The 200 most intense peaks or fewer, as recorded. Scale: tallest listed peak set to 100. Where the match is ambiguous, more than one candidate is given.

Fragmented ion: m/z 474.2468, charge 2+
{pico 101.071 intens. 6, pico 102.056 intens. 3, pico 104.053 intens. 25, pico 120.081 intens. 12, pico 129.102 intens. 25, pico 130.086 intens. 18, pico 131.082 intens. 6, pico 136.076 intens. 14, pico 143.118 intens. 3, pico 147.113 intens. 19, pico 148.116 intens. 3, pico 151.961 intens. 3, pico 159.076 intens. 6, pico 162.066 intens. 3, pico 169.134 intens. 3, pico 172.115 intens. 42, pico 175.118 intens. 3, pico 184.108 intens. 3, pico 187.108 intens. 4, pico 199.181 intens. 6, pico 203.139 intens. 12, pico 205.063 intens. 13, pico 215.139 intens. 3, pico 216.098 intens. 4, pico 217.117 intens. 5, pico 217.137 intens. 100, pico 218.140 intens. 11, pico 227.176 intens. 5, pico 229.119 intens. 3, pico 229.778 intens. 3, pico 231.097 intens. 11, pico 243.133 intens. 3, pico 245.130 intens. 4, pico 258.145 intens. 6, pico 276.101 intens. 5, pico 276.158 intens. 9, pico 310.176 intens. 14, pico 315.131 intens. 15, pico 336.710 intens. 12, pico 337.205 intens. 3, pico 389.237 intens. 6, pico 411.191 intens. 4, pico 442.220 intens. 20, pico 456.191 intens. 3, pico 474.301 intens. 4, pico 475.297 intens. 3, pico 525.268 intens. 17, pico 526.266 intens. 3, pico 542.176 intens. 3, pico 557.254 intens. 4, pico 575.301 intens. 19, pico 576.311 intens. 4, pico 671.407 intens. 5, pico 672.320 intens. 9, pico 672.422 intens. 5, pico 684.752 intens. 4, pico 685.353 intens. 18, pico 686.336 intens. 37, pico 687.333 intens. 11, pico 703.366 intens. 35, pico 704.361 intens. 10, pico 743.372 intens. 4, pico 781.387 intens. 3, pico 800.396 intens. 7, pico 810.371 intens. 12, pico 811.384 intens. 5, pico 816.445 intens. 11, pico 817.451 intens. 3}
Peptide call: MIQGEIEK
ID confidence: 99%
Modifications: none
Precursor error: -0.3 ppm
Explained intensity: 53%
Backbone bonds with an ion: 6 of 7
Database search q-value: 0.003
From protein: Flagellar M-ring protein (fliF, Q18CY4)
Location: 135-142
Organism: Clostridioides difficile
Precursor neutral mass: 946.479 Da
Order not shown by the fragments: G4-E5
Peaks accounted for:
y(1) 147.113
y(2) 276.158
y(3) 389.237
y(5) 575.301
y(6) 703.366
y(7) 816.445
b(2) 245.130
y(1)-H2O 129.102
y(1)-NH3 130.086
y(2)-H2O 258.145
y(6)-H2O 685.353
y(6)-NH3 686.336
a(2) 217.137
int. EI-CO 215.139
int. EI 243.133
int. QGE 315.131
imm. Q 101.071
imm. E 102.056
imm. M 104.053
y(1) 13C 148.116
a(2) 13C 218.140
y(7) 13C 817.451

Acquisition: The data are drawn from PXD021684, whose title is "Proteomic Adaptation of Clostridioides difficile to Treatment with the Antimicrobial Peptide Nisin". The sample was prepared from Clostridioides difficile 630. Recorded for this sample: strain: 630Δerm; genotype: wild type; material: cells; medium: brain heart infusion; treatment: none (control, before nisin); time: 0 min; extract: membrane fraction; method: Q Exactive, top10 DDA. The protein sample was treated with trypsin for digestion. Which fragmentation method? HCD.